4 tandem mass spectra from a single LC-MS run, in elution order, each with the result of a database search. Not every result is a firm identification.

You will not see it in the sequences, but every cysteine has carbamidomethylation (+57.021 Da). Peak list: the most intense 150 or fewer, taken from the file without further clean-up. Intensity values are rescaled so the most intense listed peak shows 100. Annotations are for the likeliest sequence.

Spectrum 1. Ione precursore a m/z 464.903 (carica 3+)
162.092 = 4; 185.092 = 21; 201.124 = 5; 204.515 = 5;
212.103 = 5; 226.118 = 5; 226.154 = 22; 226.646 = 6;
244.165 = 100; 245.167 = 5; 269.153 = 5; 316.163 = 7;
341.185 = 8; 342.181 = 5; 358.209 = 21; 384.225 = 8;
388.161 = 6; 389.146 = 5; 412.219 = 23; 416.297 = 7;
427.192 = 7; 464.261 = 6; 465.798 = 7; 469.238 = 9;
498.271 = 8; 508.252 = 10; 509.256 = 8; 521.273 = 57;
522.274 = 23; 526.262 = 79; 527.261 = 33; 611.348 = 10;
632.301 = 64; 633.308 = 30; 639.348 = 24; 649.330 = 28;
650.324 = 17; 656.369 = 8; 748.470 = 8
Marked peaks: none
Call: no confident match

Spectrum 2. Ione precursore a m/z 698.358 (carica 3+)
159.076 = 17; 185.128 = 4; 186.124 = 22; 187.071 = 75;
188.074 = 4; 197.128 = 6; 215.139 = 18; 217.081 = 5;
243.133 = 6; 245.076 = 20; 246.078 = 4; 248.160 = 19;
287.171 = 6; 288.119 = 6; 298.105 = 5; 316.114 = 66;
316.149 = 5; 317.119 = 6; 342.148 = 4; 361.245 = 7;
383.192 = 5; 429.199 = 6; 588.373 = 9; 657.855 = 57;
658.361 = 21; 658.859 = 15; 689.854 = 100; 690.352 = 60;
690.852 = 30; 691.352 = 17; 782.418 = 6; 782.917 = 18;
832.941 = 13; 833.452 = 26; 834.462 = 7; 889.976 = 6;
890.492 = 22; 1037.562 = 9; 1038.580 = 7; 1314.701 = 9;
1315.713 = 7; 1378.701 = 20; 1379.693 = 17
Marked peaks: none
Call: unidentified

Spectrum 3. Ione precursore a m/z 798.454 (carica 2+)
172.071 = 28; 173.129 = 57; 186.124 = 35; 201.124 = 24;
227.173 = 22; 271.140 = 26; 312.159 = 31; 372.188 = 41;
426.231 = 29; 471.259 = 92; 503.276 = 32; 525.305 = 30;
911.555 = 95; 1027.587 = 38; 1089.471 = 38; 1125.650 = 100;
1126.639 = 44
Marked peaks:
y5	503.276
y9	911.555
y11 +VD	1125.650
b2 +SL	201.124
b4 +GN	372.188
b5 +V	471.259
y2-H2O	186.124
a2	173.129
internal GN	172.071
internal GNV	271.140
Call: SLGNVVDPVIVIEGGK
Certainty: 90%
Formula: C71H122N18O23
Cleavages seen: 5 of 15

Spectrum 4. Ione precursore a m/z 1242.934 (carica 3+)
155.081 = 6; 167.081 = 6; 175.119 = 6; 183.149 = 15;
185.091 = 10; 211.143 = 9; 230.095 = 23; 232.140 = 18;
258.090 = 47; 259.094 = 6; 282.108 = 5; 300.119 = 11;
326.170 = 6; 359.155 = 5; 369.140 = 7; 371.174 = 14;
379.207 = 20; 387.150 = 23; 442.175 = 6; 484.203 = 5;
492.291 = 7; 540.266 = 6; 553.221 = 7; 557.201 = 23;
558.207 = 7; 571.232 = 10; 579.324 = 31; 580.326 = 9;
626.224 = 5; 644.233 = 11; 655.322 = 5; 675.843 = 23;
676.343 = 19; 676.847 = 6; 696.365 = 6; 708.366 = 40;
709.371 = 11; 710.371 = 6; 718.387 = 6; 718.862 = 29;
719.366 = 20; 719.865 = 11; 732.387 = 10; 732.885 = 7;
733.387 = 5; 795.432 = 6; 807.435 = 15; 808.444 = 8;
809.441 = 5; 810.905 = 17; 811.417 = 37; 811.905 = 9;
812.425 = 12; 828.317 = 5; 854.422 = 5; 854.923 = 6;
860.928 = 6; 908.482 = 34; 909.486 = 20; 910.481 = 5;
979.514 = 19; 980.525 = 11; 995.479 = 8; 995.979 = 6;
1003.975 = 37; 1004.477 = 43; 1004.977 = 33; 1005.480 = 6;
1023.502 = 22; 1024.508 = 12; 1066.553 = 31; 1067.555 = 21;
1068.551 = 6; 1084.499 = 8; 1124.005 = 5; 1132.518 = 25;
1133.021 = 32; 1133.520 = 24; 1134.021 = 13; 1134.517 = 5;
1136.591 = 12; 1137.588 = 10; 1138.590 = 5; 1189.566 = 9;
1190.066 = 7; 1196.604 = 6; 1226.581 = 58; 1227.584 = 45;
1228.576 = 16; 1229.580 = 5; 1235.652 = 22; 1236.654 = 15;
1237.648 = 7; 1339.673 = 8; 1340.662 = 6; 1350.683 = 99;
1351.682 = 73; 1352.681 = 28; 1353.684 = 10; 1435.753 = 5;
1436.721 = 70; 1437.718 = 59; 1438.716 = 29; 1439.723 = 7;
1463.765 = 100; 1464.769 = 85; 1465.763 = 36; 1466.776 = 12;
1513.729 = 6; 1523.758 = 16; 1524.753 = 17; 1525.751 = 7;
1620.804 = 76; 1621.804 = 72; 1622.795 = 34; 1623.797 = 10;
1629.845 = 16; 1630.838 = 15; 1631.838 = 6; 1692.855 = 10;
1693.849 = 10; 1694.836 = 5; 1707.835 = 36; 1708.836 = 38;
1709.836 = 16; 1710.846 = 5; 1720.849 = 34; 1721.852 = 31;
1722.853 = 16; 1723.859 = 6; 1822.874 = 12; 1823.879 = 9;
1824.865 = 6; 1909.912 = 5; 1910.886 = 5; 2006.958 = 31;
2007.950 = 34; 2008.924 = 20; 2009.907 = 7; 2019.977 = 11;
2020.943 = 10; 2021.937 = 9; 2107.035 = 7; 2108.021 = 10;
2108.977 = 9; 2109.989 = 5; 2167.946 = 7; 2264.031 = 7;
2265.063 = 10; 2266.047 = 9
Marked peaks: none
Call: unknown

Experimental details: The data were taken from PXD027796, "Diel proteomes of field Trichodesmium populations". Hand-picked colonies rinsed in filtered seawater, collected on 0.2 µm filters and flash frozen; SDS protein extraction, tube-gel trypsin digestion; 4 h C18 nanoLC gradient on a Q Exactive HF, MS1 m/z 380-1280, data-dependent acquisition. Conditions of this sample: organism: Trichodesmium; material: colonies of mixed morphology; setting: open ocean surface, subtropical Atlantic; extract: SDS protein extract, tryptic digest. Digested with trypsin. The peptides were measured on Q Exactive HF.